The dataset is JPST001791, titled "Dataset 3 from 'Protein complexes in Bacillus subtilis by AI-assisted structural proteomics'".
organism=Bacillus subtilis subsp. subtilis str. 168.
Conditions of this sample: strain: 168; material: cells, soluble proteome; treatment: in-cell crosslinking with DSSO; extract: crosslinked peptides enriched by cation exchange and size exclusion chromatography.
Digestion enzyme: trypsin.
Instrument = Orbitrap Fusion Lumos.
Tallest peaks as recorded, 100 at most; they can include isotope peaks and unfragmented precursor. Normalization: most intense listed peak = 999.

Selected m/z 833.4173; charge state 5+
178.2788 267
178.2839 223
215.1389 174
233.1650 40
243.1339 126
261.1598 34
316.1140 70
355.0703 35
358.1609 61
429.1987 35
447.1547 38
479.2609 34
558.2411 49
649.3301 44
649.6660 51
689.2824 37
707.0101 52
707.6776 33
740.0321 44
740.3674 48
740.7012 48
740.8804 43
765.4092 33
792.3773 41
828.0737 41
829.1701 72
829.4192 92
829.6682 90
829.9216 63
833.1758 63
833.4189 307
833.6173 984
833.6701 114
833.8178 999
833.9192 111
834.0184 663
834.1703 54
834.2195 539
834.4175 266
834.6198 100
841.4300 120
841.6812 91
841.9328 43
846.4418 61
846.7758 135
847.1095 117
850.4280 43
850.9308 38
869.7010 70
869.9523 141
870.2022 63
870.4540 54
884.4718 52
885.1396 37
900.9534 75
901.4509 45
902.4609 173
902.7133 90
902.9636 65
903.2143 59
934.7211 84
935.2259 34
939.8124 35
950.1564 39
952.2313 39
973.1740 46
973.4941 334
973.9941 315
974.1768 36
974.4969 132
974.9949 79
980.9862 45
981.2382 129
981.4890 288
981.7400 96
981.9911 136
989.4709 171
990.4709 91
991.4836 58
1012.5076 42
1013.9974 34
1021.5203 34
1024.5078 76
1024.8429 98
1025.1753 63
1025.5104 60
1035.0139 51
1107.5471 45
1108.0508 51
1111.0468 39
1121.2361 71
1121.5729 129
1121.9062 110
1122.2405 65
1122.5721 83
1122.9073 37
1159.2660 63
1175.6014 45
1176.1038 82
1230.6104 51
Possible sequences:
1. LEDAEMITDDIFGLHIPAHVPGVPDHILQPENTWTNK: 0.90
Modified residues: none
Chemical formula: C187H284N48O58S
Intensity explained: 49%
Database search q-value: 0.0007
Protein: Phosphoenolpyruvate carboxykinase (ATP) (pckA, P54418)
Taxon: Bacillus subtilis
Observed mass: 4162.050 Da
Stretches of unproven order: L1-E2, T8-I11, F12-I16, P17-H19, P21-D25, H26-I27, L28-Q29, P30-N32, T33-K37
Fragment annotation:
215.1389,a2
243.1339,b2
316.1140,EDA internal
358.1609,b3
429.1987,b4
447.1547,DAEM internal
479.2609,DHIL internal
558.2411,b5
649.3301,y5
689.2824,b6
707.0101,b19 3+
740.0321,b20 3+
740.3674,b20 3+ isotope
740.7012,b20 3+ 2nd isotope
740.8804,y12 2+
833.4189,precursor 5+
833.6173,precursor 5+ isotope
833.8178,precursor 5+ 2nd isotope
834.0184,precursor 5+ 3rd isotope
973.1740,y26 3+
973.4941,y17 2+
973.9941,y17 2+ isotope
974.4969,y17 2+ 2nd isotope
974.9949,y17 2+ 3rd isotope
989.4709,y8
990.4709,y8 isotope
1121.2361,y30 3+
1121.5729,y30 3+ isotope
1121.9062,y30 3+ 2nd isotope
1122.2405,y30 3+ 3rd isotope
1175.6014,y21 2+
1176.1038,y21 2+ isotope
1230.6104,y10